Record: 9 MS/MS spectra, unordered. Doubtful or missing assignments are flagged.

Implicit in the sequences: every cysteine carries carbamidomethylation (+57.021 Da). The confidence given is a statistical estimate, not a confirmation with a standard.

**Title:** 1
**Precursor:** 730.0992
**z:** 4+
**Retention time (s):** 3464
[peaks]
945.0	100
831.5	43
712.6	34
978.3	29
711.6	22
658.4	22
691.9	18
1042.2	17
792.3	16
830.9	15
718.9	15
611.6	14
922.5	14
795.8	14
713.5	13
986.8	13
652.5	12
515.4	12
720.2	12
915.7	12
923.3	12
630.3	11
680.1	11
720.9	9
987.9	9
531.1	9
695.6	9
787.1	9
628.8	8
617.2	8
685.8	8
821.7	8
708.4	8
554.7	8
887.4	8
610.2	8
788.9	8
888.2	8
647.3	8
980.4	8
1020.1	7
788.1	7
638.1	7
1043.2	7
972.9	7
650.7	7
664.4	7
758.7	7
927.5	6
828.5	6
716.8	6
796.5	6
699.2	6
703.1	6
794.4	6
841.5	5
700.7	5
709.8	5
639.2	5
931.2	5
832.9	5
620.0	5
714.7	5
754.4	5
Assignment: EQQGTIDWAGGLAQWDQAPFAAHYQK isolated at M+1 - 80%; else another sequence or form - 20%
Assigned peaks: [(795.8, "y13(2+)"), (830.9, "y14(2+)")]

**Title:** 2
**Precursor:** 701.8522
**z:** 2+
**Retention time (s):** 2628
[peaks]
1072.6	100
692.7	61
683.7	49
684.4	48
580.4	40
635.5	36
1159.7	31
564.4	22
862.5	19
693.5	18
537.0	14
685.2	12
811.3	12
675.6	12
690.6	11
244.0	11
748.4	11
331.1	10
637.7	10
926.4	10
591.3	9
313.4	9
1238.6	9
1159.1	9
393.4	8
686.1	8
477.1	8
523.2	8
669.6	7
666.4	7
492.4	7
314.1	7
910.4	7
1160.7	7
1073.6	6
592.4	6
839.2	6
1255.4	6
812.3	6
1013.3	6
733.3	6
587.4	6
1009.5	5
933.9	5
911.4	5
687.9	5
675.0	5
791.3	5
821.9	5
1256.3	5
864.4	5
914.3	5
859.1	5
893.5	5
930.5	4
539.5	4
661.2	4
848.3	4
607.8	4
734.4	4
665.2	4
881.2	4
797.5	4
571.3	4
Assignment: NQ(+0.98)SPINLASSGWK - 50%; else N(+0.98)QSPINLASSGWK - 45%
These differ only in where the modification sits.
Assigned peaks (best match): [(477.1, "y4"), (564.4, "y5"), (635.5, "y6"), (748.4, "y7"), (862.5, "y8"), (1072.6, "y10"), (537.0, "y10(2+)"), (1159.7, "y11"), (580.4, "y11(2+)"), (244.0, "b2"), (331.1, "b3"), (839.2, "b8"), (926.4, "b9"), (314.1, "b3-17"), (523.2, "b5-18"), (1238.6, "b12-18"), (692.7, "p-18(2+)"), (1073.6, "y10 isotope"), (1160.7, "y11 isotope")]

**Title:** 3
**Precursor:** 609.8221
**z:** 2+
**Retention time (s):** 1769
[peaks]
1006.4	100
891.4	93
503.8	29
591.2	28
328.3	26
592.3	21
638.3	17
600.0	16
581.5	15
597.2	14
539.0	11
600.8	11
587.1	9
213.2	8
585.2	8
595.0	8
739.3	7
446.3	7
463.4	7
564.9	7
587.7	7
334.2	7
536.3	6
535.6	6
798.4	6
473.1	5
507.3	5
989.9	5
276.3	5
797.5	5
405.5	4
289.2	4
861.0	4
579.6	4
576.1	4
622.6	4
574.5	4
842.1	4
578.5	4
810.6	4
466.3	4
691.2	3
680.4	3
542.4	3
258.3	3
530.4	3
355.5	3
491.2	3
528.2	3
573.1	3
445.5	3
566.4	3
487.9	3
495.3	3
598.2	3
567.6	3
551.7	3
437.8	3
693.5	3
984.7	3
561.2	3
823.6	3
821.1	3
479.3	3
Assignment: IVDPGVVYNDK - 65%; else another sequence or form - 35%
Assigned peaks: [(638.3, "y5"), (891.4, "y8"), (1006.4, "y9"), (503.8, "y9(2+)"), (213.2, "b2"), (328.3, "b3"), (581.5, "b6"), (680.4, "b7")]

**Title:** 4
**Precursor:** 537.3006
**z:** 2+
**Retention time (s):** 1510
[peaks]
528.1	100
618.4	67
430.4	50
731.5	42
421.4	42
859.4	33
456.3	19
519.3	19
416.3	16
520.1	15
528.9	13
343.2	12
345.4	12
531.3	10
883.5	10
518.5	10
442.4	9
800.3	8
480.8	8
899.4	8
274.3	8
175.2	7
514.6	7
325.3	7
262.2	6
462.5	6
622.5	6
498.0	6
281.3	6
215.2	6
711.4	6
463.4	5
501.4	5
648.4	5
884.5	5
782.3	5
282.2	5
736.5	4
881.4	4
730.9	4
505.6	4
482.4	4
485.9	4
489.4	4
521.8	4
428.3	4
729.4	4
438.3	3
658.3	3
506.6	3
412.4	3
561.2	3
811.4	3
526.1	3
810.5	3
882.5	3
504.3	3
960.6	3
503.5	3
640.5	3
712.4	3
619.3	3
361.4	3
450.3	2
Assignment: LTQLSDAAVR - 99%
Modified residues: none | Molecular formula: C45H80N14O16 | Explained intensity: 70% | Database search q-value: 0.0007 | Order not fixed by the main ion series: none
Assigned peaks: [(175.2, "y1"), (274.3, "y2"), (345.4, "y3"), (416.3, "y4"), (531.3, "y5"), (618.4, "y6"), (731.5, "y7"), (859.4, "y8"), (430.4, "y8(2+)"), (960.6, "y9"), (480.8, "y9(2+)"), (215.2, "b2"), (343.2, "b3"), (456.3, "b4"), (658.3, "b6"), (729.4, "b7"), (800.3, "b8"), (899.4, "b9"), (421.4, "y8-18(2+)"), (325.3, "b3-18"), (438.3, "b4-18"), (711.4, "b7-18"), (881.4, "b9-18"), (428.3, "a4"), (528.1, "p-18(2+)"), (619.3, "y6 isotope")]

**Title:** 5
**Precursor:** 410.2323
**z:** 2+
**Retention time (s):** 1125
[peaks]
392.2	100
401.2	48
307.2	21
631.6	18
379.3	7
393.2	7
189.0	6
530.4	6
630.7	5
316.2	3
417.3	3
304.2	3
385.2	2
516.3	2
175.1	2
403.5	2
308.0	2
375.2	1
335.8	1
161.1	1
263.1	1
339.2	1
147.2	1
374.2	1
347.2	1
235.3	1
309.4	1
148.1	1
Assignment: TSTLIQ(+0.98)R - 99%
Modified residues: deamidation on Q6 | Molecular formula: C34H62N10O13 | Explained intensity: 46% | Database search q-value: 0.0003 | Order not fixed by the main ion series: T1-S2
Assigned peaks: [(175.1, "y1"), (304.2, "y2"), (417.3, "y3"), (530.4, "y4"), (631.6, "y5"), (316.2, "y5(2+)"), (189.0, "b2"), (516.3, "b5"), (307.2, "y5-18(2+)"), (385.2, "b4-18"), (401.2, "p-18(2+)")]

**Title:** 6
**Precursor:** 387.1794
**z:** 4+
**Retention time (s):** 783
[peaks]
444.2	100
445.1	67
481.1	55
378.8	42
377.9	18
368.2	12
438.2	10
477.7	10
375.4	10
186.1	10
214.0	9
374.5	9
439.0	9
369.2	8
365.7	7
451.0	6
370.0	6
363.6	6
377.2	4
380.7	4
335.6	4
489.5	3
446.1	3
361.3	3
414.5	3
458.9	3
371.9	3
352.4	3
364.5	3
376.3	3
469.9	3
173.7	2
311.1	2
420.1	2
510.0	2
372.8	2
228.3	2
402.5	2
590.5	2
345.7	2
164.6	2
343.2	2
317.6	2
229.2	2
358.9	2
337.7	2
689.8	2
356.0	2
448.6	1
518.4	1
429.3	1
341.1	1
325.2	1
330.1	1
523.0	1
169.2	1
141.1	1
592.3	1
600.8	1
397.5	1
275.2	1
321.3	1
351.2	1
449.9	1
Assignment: NVCHGSDSVEN(+0.98)AKK - 95%
Modified residues: deamidation on N11 | Molecular formula: C61H100N20O25S | Explained intensity: 25% | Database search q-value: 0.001 | Order not fixed by the main ion series: N1-V2, C3-N11, A12-K14
Assigned peaks: [(173.7, "y3(2+)"), (214.0, "b2"), (444.2, "y4-17"), (186.1, "a2")]

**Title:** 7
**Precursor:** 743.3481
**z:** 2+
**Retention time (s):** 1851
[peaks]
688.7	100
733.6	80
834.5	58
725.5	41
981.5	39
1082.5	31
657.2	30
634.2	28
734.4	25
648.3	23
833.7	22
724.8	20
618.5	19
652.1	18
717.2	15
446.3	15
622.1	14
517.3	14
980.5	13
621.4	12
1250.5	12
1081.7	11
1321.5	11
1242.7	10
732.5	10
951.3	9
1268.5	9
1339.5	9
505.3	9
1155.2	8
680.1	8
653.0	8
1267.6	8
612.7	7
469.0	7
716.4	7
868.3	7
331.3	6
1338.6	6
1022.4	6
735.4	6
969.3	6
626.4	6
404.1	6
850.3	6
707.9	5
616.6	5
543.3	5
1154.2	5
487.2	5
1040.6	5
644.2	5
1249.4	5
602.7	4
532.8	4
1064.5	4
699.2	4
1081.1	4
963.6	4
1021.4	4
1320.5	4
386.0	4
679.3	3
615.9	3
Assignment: ATACTFTN(+0.98)TADLAK - 50%; else ATACTFTN(+0.98)TADIAK - 50%
Leucine and isoleucine cannot be told apart here.
Assigned peaks (best match): [(331.3, "y3"), (446.3, "y4"), (517.3, "y5"), (618.5, "y6"), (834.5, "y8"), (981.5, "y9"), (1082.5, "y10"), (1242.7, "y11"), (622.1, "y11(2+)"), (657.2, "y12(2+)"), (707.9, "y13(2+)"), (404.1, "b4"), (505.3, "b5"), (868.3, "b8"), (969.3, "b9"), (1040.6, "b10"), (1268.5, "b12"), (1339.5, "b13"), (716.4, "y7-17"), (963.6, "y9-18"), (1064.5, "y10-18"), (532.8, "y10-18(2+)"), (648.3, "y12-18(2+)"), (487.2, "b5-18"), (634.2, "b6-18"), (850.3, "b8-18"), (1022.4, "b10-18"), (1250.5, "b12-18"), (1321.5, "b13-18")]

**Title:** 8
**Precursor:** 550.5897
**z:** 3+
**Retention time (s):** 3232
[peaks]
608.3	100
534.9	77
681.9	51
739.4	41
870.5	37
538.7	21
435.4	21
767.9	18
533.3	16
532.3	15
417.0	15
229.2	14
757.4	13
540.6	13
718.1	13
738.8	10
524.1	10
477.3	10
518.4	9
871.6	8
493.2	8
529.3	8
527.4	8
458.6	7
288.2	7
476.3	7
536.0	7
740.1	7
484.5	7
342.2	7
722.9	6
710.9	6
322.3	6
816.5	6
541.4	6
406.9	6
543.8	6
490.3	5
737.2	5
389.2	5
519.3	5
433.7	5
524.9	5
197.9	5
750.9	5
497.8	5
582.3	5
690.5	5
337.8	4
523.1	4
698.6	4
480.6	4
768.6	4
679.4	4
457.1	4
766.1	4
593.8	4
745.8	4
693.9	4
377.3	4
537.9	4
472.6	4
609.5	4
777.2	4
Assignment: N(+0.98)GDFFN(+0.98)SLNVDHIR - 95%
Modified residues: deamidation on N1 and deamidation on N6 | Molecular formula: C72H104N20O25 | Explained intensity: 47% | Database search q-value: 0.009 | Order not fixed by the main ion series: S7-V10, D11-I13
Assigned peaks: [(540.6, "y4"), (477.3, "y8(2+)"), (534.9, "y9(2+)"), (608.3, "y10(2+)"), (739.4, "y12(2+)"), (767.9, "y13(2+)"), (288.2, "b3"), (435.4, "b4"), (582.3, "b5"), (738.8, "b13(2+)"), (681.9, "b12(2+) or y11(2+)")]

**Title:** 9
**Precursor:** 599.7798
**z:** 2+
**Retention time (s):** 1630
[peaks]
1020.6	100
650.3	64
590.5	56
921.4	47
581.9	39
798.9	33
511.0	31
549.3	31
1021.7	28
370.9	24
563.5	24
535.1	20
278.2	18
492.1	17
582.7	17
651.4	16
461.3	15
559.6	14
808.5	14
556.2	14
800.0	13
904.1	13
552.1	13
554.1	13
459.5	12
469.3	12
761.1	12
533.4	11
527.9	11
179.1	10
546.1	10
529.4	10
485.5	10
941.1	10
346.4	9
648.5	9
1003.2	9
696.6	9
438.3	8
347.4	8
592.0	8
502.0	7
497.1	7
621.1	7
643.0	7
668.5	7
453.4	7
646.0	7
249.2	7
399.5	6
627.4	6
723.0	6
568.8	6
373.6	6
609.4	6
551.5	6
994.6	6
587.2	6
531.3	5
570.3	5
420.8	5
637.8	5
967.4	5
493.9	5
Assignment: SHDPNVGTLVC - 99%
Modified residues: only the fixed ones | Molecular formula: C49H79N15O18S | Explained intensity: 48% | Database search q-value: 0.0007 | Order not fixed by the main ion series: S1-N5
Assigned peaks: [(179.1, "y1"), (278.2, "y2"), (492.1, "y4"), (549.3, "y5"), (648.5, "y6"), (650.3, "b6"), (808.5, "b8"), (921.4, "b9"), (461.3, "b9(2+)"), (1020.6, "b10"), (511.0, "b10(2+)"), (531.3, "y5-18"), (533.4, "b5-18"), (590.5, "p-18(2+)"), (651.4, "b6 isotope"), (1021.7, "b10 isotope")]

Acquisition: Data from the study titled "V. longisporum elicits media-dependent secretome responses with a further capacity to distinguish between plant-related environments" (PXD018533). The origin of the sample is Verticillium longisporum. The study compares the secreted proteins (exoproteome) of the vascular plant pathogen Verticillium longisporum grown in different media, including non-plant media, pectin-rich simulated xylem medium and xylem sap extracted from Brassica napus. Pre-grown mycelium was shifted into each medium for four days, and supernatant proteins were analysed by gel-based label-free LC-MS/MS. Conditions of this sample: strain: Vl43; material: culture supernatant (exoproteome); medium: simulated xylem medium; time: 4 days in test medium after 4 days pre-culture. The sample was digested using trypsin. Acquisition: CID on LTQ Orbitrap Velos. MS2 resolution: low (0.5 m/z tolerance).